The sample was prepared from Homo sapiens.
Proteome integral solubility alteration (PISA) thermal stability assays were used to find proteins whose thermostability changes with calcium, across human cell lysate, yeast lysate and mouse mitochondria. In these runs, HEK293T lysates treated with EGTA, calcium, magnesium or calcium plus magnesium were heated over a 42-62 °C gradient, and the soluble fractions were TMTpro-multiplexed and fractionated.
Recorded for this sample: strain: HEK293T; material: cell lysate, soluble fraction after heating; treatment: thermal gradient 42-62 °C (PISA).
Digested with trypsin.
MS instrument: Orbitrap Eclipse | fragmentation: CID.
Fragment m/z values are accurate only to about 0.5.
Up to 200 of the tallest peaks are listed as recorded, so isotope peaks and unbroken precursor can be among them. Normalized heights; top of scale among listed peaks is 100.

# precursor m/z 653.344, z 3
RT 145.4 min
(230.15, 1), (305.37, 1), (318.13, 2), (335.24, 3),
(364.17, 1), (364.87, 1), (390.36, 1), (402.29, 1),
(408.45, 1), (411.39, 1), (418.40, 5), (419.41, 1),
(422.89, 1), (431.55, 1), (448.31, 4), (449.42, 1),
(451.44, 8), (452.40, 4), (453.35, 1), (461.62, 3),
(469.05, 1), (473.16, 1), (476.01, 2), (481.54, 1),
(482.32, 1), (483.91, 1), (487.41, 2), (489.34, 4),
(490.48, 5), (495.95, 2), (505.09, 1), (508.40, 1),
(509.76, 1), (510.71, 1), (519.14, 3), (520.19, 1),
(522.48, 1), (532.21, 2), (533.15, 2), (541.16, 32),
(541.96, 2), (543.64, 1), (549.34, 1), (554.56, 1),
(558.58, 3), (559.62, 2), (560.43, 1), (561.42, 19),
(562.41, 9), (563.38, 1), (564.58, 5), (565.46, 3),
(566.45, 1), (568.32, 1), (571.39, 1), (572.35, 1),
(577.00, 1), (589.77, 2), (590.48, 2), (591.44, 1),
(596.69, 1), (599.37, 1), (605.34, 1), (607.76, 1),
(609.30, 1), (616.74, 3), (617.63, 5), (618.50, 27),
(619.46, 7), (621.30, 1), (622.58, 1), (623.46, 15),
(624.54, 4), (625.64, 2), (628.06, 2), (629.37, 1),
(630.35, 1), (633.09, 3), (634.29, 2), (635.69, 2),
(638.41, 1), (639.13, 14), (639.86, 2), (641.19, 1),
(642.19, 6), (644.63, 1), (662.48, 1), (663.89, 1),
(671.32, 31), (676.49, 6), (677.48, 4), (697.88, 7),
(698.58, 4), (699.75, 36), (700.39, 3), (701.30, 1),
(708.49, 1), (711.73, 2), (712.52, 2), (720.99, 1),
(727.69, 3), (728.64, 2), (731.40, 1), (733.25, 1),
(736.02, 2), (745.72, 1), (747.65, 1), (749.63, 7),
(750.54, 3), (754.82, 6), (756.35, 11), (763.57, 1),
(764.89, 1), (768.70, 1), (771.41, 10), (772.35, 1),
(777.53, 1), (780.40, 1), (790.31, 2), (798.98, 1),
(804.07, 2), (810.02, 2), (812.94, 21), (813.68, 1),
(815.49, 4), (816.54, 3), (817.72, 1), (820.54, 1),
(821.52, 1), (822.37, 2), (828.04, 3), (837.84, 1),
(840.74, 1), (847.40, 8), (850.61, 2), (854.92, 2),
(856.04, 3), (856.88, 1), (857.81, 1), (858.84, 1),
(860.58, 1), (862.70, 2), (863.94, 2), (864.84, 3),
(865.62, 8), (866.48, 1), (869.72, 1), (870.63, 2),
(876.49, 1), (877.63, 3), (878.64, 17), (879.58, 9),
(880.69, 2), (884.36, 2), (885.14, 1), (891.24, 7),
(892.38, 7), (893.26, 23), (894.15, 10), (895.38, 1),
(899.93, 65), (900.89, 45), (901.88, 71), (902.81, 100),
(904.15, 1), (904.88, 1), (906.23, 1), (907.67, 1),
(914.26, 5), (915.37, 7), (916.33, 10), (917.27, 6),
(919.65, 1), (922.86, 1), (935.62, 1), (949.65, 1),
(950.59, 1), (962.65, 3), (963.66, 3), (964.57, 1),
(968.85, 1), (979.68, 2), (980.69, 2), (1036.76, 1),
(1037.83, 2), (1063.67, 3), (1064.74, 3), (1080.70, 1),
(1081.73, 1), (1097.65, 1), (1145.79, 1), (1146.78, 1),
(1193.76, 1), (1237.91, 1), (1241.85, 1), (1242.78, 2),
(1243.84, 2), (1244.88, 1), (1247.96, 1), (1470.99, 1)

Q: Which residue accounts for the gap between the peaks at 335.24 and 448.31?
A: With a residue mass of 113.08, leucine or isoleucine (L/I) matches the gap of 113.07.

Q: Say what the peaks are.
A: 335.24: y2 +C[+57.0215]R, 448.31: y3 +L, 561.42: y4 +I, 676.49: y5 +D, 541.16: y8++ +TFR, 671.32: y10++ +ME, 418.40: b1 +[+304.2071]-L, 489.34: b2 +A, 618.50: b3 +E, 749.63: b4 +M, 878.64: b5 +E, 699.75: b9++, 756.35: b10++ +I, 419.41: b1 iso1, 449.42: y3 iso1, 562.41: y4 iso1, 619.46: b3 iso1, 750.54: b4 iso1, 879.58: b5 iso1

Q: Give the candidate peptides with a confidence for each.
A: [+304.2071]-LAEMETFRDILC[+57.0215]R - high